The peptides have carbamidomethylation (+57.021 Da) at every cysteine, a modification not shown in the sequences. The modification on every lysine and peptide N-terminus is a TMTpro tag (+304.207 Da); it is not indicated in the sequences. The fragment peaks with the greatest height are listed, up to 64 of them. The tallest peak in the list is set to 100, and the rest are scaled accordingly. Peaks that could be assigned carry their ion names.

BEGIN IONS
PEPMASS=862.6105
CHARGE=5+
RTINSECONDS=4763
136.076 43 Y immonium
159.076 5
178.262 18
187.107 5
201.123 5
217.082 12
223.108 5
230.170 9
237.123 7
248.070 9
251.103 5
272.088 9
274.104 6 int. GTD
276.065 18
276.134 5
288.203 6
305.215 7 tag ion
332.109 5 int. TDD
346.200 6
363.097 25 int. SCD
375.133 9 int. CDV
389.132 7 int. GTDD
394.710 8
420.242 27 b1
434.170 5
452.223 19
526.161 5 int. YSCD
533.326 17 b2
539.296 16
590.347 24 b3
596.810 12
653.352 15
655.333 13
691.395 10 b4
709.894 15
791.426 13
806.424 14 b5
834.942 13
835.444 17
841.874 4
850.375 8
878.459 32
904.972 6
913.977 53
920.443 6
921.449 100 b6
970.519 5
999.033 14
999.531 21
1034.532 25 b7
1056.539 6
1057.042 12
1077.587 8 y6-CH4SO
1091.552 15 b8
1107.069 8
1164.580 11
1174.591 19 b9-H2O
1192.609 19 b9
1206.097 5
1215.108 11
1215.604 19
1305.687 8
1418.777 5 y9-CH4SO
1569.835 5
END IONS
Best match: DLGTDDLGTYSCDVTDTDGIASSYLIDEEEM(+15.99)KR
Reliability: 90%
Other candidates: nothing close
Modified residues: oxidation on M31 | Elemental formula: C168[13C]14H288N40[15N]4O71S2 | Calculated monoisotopic mass: 4308.0071 Da | Mass error: +2.1 ppm | Matched intensity: 43% | Bonds covered: 9 of 32 | Source protein: Myomesin-1 (Myom1, Q62234) | Observed mass: 4308.016 Da

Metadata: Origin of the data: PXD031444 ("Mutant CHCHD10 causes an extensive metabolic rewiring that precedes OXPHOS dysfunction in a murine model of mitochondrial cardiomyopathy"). Sample organism: Mus musculus. Cleaved with trypsin. Instrument = Orbitrap Fusion Lumos; fragmentation = HCD.